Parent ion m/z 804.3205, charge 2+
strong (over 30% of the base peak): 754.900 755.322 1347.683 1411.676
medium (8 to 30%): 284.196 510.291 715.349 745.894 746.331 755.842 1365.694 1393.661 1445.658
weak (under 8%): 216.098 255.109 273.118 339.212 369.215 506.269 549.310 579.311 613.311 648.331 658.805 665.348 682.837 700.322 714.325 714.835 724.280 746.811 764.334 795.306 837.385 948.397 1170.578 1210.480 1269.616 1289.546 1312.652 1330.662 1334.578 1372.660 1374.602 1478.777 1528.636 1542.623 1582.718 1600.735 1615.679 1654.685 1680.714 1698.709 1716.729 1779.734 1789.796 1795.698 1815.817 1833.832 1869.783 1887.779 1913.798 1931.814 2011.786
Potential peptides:
  R(+6.02)HS(+79.97)HS(+79.97)HSPM(+15.99)STR(+6.02) [0.30]
  R(+6.02)HS(+79.97)HSHS(+79.97)PM(+15.99)STR(+6.02) [0.20]
  R(+6.02)HSHS(+79.97)HS(+79.97)PM(+15.99)STR(+6.02) [0.20]
Assigned peaks for the leading candidate: precursor-H3PO4^2+ = 755.322; y3 = 369.215; y5 = 613.311; b4-H3PO4 = 506.269; precursor-H2O^2+ = 795.306; y10-H3PO4 = 1210.480; y7 = 837.385; y5-CH4SO = 549.310

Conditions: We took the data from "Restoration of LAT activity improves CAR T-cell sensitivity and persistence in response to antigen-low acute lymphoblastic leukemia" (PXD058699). The sample material stems from Homo sapiens. Digestion was done with trypsin. Measured on Q Exactive HF-X. Fragment m/z values are singly charged equivalents where a charge could be assigned, and as recorded otherwise.